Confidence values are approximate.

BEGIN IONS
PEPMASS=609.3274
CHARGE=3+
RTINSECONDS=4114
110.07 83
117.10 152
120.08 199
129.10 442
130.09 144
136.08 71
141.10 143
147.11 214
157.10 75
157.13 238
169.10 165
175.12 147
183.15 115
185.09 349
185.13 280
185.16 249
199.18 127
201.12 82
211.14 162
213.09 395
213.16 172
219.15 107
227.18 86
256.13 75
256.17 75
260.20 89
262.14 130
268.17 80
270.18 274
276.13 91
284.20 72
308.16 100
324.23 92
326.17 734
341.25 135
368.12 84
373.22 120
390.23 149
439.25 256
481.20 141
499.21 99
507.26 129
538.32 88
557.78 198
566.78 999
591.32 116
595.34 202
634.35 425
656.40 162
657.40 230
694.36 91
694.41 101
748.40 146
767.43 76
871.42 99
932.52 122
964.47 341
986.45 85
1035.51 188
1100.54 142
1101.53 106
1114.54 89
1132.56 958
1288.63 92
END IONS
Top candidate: DPLLVGVPASENPFKDK
Estimated probability: 0.99
Alternative assignments: none
Monoisotopic mass: 1824.9622 Da | Mass error: -1.0 ppm | Share of listed intensity explained: 74% | Bonds covered: 13 of 16 | Taxon: Homo sapiens
Matched peaks:
- y10 2+, 566.78
- y10, 1132.56
- b3, 326.17
- y1-H2O, 129.10
- y5, 634.35
- b2, 213.09
- a2, 185.09
- y8, 964.47
- internal LVG, 270.18
- b4, 439.25
- internal LV-CO, 185.16
- y1, 147.11
- b6, 595.34
- imm(F), 120.08
- y10-H2O 2+, 557.78
- y9, 1035.51
- internal LV, 213.16
- internal PA, 169.10
- internal PL, 211.14
- y3, 390.23
- y6, 748.40
- y1-NH3, 130.09
- internal PA-CO, 141.10
- y2, 262.14
- internal LL-CO, 199.18
- internal PFK, 373.22
- internal PL-CO, 183.15
- b7, 694.41
- b3-H2O, 308.16
- internal PASEN, 499.21
- internal PLL, 324.23
- y13 2+, 694.36
- b5, 538.32
- internal LL, 227.18
- internal VPA, 268.17
- internal VG, 157.10
- internal VGV, 256.17
- internal PAS, 256.13

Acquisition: The sample analysed here came from Homo sapiens. Sample details: clinical group: histologically normal; time: adult; material: spinal cord; extract: SDS-PAGE gel protein fractionation; method: gel fractionation, LTQ Orbitrap Elite; fraction: 22. Dissociation method: HCD.